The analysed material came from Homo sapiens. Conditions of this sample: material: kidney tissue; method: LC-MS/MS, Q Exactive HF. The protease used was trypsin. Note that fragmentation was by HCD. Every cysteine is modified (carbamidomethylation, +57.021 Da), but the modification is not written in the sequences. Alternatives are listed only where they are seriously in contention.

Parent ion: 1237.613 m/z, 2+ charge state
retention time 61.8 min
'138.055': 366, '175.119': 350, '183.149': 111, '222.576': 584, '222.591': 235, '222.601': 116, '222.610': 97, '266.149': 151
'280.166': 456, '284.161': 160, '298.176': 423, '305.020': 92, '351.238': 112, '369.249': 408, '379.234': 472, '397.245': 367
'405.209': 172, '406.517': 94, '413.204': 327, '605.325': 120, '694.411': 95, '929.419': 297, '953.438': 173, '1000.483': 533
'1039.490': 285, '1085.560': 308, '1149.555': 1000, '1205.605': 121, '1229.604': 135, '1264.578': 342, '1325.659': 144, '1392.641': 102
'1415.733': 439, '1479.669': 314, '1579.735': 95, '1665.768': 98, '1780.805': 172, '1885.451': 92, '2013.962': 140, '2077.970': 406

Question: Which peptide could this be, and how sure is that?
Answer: LPSVPTVDSVSQDPVSNM[+15.9949]SITER, probability 99%

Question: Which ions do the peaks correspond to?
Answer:
m/z 175.119: y1
m/z 405.209: y3
m/z 605.325: y5
m/z 953.438: y8
m/z 1149.555: y10
m/z 1264.578: y11
m/z 1392.641: y12
m/z 1479.669: y13
m/z 1665.768: y15
m/z 1780.805: y16
m/z 2077.970: y19
m/z 1039.490: y19 2+
m/z 298.176: b3
m/z 397.245: b4
m/z 694.411: b7
m/z 1325.659: b13
m/z 1085.560: y10-CH4SO
m/z 2013.962: y19-CH4SO
m/z 280.166: b3-H2O
m/z 379.234: b4-H2O
m/z 183.149: a2
m/z 369.249: a4
m/z 1205.605: precursor-CH4SO 2+
m/z 266.149: internal PSV-H2O
m/z 284.161: internal PSV
m/z 413.204: internal PTVD

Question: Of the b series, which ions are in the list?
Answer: b3, b4, b7 and b13.